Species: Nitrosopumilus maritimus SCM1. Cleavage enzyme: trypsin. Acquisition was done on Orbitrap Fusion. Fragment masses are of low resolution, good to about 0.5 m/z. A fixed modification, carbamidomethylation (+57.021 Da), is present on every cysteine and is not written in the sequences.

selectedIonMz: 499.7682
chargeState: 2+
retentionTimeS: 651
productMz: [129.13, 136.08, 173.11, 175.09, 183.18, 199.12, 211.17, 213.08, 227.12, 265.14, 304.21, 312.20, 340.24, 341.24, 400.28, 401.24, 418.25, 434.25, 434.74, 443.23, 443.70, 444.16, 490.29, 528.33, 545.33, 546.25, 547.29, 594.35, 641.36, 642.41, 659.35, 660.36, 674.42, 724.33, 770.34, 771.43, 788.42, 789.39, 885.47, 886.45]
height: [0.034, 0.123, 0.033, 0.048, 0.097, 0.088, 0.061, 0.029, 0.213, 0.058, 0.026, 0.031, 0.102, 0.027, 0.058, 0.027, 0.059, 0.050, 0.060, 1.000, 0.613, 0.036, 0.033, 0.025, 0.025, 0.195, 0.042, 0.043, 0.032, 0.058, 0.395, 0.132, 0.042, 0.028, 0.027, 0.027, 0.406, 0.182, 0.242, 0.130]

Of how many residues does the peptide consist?
8 residues long.

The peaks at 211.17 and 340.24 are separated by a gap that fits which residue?
The gap comes to 129.07. The residue that fits is glutamate (E), residue mass 129.04.

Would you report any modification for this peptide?
No, none.

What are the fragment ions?
175.09 y1 +R | 304.21 y2 +E | 418.25 y3 +N | 546.25 y4 +Q | 659.35 y5 +I | 788.42 y6 +E | 885.47 y7 +P | 443.23 y7(2+) | 211.17 b2 +LP | 340.24 b3 +E | 400.28 y3-H2O | 528.33 y4-H2O | 641.36 y5-H2O | 642.41 y5-NH3 | 770.34 y6-H2O | 771.43 y6-NH3 | 183.18 a2 | 312.20 a3 | 547.29 y4 M+1 | 660.36 y5 M+1 | 789.39 y6 M+1 | 886.45 y7 M+1

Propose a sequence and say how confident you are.
LPEIQNER (confidence 99%)